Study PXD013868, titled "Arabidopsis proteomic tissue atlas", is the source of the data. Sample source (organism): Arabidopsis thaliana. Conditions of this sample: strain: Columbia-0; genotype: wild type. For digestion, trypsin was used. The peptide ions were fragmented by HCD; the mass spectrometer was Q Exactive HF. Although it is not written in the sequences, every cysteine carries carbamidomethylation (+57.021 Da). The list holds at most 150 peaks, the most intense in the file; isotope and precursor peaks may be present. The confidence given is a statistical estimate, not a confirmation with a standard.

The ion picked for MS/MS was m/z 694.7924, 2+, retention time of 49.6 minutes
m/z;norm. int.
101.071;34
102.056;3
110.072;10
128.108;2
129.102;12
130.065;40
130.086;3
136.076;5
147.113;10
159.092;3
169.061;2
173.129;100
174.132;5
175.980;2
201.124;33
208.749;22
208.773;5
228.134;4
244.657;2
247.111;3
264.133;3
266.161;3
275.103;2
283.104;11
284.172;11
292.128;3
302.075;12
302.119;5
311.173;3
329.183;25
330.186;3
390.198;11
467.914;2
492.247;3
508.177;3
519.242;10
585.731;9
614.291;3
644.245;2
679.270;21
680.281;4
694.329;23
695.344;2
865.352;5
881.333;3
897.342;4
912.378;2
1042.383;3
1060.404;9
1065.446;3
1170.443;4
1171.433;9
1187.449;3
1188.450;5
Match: TVQYW[+31.9898]CENEK
Estimated confidence: 90%
Runners-up: -
Formula: C59H85N15O22S
Calculated mass: 1387.5714 Da
Mass error: -0.9 ppm
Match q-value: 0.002
From protein: Fe(3+)-Zn(2+) purple acid phosphatase 12 (PAP12, Q38924)
Position in protein: 89-98
Precursor neutral mass: 1387.570 Da
Annotated peaks: 147.113 (y1), 390.198 (y3), 519.242 (y4), 679.270 (y5), 897.342 (y6), 1060.404 (y7), 201.124 (b2), 329.183 (b3), 492.247 (b4), 129.102 (y1-H2O), 130.086 (y1-NH3), 1170.443 (y8-H2O), 1171.433 (y8-NH3), 585.731 (y8-H2O++), 311.173 (b3-H2O), 173.129 (a2), 228.134 (internal VQ), 264.133 (internal QY-CO), 292.128 (internal QY), 101.071 (imm Q), 102.056 (imm E), 136.076 (imm Y), 159.092 (imm W), 174.132 (a2 isotope), 330.186 (b3 isotope)